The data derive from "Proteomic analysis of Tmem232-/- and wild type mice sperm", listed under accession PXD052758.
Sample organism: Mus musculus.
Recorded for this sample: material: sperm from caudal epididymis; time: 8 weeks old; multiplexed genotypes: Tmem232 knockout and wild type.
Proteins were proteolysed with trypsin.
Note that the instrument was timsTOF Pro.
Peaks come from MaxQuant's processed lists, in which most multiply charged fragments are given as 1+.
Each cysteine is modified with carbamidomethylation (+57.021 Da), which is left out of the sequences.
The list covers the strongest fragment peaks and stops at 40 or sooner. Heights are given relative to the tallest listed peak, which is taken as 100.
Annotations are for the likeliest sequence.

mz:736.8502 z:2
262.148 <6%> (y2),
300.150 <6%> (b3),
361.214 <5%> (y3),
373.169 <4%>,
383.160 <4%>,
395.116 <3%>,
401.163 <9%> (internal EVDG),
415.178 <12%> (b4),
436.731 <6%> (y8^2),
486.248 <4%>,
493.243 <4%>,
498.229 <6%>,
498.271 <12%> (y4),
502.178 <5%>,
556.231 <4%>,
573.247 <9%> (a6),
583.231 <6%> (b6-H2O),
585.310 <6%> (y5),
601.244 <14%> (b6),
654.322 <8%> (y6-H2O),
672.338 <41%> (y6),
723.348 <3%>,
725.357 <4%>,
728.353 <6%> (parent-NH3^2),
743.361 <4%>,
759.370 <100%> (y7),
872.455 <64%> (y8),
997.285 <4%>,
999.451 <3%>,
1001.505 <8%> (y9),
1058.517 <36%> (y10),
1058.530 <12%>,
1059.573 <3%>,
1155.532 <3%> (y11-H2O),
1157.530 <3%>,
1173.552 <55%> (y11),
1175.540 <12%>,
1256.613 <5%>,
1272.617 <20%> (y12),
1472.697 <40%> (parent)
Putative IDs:
1. AEVDGEISSSHVSR (0.99)
PTMs: none; Chemical formula: C59H97N19O25; Calculated monoisotopic mass: 1471.6903 Da; Share of listed intensity explained: 84%; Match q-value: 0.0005; Protein: Ropporin-1 (Ropn1, Q9ESG2); Species: Mus musculus; Neutral mass: 1471.686 Da; Order not shown by the fragments: A1-E2, S13-R14